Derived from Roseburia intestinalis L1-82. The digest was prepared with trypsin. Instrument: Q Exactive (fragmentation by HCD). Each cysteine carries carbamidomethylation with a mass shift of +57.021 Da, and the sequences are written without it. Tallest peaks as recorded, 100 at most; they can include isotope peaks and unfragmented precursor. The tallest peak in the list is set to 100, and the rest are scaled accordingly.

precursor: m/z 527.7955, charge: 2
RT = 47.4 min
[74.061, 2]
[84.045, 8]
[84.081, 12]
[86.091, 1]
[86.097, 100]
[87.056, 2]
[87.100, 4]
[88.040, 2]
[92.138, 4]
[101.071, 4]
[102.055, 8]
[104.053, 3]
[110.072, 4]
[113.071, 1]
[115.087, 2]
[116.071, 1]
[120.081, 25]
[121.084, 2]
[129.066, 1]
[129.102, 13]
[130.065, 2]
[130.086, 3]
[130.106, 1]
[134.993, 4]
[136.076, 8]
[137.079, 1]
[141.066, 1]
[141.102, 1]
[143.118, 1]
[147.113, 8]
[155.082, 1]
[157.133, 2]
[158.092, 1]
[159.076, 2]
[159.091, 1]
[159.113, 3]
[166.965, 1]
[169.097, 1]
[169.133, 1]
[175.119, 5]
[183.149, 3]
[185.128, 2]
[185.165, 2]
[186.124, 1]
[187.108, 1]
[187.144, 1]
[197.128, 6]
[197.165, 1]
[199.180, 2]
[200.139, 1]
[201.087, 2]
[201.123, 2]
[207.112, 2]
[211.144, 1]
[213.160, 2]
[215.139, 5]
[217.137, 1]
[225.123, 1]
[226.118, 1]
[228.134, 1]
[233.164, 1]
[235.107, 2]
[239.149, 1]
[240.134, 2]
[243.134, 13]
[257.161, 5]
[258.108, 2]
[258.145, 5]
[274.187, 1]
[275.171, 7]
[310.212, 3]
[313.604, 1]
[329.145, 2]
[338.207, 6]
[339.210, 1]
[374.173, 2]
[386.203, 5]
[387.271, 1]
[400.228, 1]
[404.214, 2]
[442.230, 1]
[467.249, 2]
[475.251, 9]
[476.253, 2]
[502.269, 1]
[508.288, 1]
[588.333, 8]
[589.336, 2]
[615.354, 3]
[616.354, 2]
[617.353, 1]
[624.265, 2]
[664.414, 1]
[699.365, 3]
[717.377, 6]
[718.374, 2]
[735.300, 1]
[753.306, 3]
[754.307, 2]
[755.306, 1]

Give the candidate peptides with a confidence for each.
* (-17.03)-QLLEIAEQK - 99%

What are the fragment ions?
147.113 (y1 +K), 275.171 (y2 +Q), 404.214 (y3 +E), 475.251 (y4 +A), 588.333 (y5 +I), 717.377 (y6 +E), 225.123 (b2 +(-17.03)-QL), 338.207 (b3 +L), 467.249 (b4 +E), 129.102 (y1-H2O), 130.086 (y1-NH3), 257.161 (y2-H2O), 258.145 (y2-NH3), 386.203 (y3-H2O), 699.365 (y6-H2O), 207.112 (b2-H2O), 84.045 (a1), 197.128 (a2), 310.212 (a3), 157.133 (IA-CO internal), 185.128 (IA internal), 201.087 (AE internal), 215.139 (LE-CO internal), 243.134 (LE internal), 258.108 (EQ internal), 329.145 (AEQ internal), 442.230 (IAEQ internal), 84.081 (imm. K-NH3), 86.097 (imm. L/I), 101.071 (imm. Q), 102.055 (imm. E), 87.100 (imm. L/I 13C), 130.106 (y1-H2O 13C), 339.210 (b3 13C), 476.253 (y4 13C), 589.336 (y5 13C), 718.374 (y6 13C)

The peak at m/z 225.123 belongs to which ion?
The peak at m/z 225.123 is b2: the first 2 residues (QL), charge 1+.